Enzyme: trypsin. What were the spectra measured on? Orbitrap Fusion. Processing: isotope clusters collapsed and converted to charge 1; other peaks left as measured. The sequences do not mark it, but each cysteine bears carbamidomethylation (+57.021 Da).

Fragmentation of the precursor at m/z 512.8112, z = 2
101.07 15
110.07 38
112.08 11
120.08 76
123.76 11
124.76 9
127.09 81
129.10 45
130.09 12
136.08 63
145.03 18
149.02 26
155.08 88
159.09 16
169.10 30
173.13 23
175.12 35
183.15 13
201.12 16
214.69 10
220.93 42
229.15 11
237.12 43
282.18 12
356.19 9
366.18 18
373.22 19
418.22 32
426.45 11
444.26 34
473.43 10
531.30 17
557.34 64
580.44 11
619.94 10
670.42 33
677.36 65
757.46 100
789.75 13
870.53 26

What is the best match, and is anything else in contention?
* GPLSLLAPTR (99%)

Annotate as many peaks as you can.
a2	127.09
b2	155.08
int AP	169.10
int LS-CO	173.13
y1	175.12
int LS	201.12
int LAP	282.18
y3-NH3	356.19
y3	373.22
y4	444.26
y5	557.34
y6	670.42
y7	757.46
y8	870.53

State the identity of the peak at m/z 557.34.
Identity of m/z 557.34: y5 - the last 5 residues (LAPTR), charge 1+.

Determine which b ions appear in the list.
b2.